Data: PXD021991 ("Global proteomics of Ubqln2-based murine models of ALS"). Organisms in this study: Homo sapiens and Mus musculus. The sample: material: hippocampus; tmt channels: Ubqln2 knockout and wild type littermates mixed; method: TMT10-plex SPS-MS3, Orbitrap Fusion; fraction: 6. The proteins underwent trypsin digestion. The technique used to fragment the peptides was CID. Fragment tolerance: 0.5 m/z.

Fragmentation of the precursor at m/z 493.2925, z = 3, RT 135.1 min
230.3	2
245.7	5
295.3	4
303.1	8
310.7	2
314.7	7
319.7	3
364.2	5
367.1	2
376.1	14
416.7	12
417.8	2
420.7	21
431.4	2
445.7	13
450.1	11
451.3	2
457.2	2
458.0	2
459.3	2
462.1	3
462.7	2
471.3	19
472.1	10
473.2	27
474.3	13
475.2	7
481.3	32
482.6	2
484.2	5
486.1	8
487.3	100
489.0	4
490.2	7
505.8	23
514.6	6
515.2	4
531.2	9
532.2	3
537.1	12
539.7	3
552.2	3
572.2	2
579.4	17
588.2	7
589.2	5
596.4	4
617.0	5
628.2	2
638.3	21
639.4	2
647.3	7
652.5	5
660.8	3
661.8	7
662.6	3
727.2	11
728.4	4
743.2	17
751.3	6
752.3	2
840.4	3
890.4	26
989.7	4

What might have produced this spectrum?
[TMT6plex]-TSIPVLTSFGAR - 99%

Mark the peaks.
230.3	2 none
245.7	5 none
295.3	4 none
303.1	8 none
310.7	2 none
314.7	7 none
319.7	3 y6 2+
364.2	5 none
367.1	2 none
376.1	14 y7 2+
416.7	12 y8-H2O 2+
417.8	2 none
420.7	21 b6 2+
431.4	2 none
445.7	13 none
450.1	11 y4
451.3	2 none
457.2	2 none
458.0	2 none
459.3	2 none
462.1	3 none
462.7	2 none
471.3	19 b7 2+
472.1	10 none
473.2	27 none
474.3	13 none
475.2	7 none
481.3	32 none
482.6	2 none
484.2	5 none
486.1	8 none
487.3	100 prec-H2O 3+
489.0	4 none
490.2	7 none
505.8	23 b8-H2O 2+
514.6	6 none
515.2	4 none
531.2	9 b3
532.2	3 b3 isotope
537.1	12 y5
539.7	3 none
552.2	3 none
572.2	2 none
579.4	17 b9-H2O 2+
588.2	7 b9 2+
589.2	5 none
596.4	4 none
617.0	5 none
628.2	2 none
638.3	21 y6
639.4	2 y6 isotope
647.3	7 none
652.5	5 b11 2+
660.8	3 none
661.8	7 none
662.6	3 none
727.2	11 b5
728.4	4 b5 isotope
743.2	17 none
751.3	6 y7
752.3	2 y7 isotope
840.4	3 b6
890.4	26 none
989.7	4 none

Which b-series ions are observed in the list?
b3, b5, b6, b7, b9 and b11.

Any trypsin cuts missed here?
No.

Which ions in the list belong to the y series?
y4, y5, y6 and y7.

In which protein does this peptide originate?
SRC kinase signaling inhibitor 1 (SRCIN1, Q9C0H9, Homo sapiens), residues 1166 to 1177; number of other genes with the same peptide: 1.